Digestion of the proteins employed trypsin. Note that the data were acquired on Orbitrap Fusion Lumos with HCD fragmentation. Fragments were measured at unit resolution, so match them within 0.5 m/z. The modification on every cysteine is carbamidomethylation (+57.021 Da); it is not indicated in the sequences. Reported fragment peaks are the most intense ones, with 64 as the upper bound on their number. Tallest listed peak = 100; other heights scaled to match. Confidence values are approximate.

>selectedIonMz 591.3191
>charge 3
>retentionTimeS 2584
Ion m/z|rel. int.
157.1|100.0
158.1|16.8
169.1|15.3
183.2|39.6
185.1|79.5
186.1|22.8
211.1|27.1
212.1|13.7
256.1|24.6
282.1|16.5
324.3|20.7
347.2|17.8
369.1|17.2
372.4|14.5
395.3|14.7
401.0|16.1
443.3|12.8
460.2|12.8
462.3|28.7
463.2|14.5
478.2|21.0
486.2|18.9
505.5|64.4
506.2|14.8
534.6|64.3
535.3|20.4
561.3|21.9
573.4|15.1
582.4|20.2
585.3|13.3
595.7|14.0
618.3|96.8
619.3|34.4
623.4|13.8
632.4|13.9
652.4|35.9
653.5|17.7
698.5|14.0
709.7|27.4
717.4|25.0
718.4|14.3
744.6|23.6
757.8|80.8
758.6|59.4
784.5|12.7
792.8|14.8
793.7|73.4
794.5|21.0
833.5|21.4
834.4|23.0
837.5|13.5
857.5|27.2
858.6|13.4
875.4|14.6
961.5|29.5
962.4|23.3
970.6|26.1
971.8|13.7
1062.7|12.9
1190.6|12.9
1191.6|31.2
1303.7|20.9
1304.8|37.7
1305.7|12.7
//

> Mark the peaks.
157.1 -> a2 or y1-H2O; 185.1 -> b2; 256.1 -> b3; 347.2 -> y3; 369.1 -> b4; 462.3 -> y4; 561.3 -> y5; 585.3 -> b6; 618.3 -> y6; 619.3 -> y6 M+1; 698.5 -> b7; 717.4 -> y7; 718.4 -> y7 M+1; 961.5 -> y9

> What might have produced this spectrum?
{"AIALTDLIDEVGVDATR": "almost certain"}